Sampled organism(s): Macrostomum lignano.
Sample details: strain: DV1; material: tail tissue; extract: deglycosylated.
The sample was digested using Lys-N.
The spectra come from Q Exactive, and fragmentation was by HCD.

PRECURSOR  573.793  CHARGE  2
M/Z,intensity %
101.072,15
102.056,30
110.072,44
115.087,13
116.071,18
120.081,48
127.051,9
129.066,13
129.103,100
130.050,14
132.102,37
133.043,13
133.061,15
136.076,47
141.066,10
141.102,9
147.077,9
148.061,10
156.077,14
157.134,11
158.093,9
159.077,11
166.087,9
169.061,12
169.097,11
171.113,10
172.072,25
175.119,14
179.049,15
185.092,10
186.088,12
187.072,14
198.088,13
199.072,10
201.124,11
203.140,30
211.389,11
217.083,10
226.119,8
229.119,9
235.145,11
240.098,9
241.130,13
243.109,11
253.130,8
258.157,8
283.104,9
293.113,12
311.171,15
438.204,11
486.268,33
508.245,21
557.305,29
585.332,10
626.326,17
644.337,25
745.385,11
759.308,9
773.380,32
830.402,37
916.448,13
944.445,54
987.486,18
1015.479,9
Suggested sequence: TRLDASEGNAL, 0.99
Modified residues: none | Bond coverage: 8 of 10 | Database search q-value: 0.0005 | Cleavage: one end was not made by the enzyme | Stretches of unproven order: T1-R2, L3-D4
Assigned peaks: 102.056 imm(E), 132.102 y1, 203.140 y2, 241.130 b2-NH3, 243.109 internal GNA, 258.157 b2, 486.268 b4, 508.245 b10^2, 557.305 b5, 626.326 b6-H2O, 644.337 b6, 745.385 a7, 773.380 b7, 830.402 b8, 916.448 a9, 944.445 b9, 987.486 a10, 1015.479 b10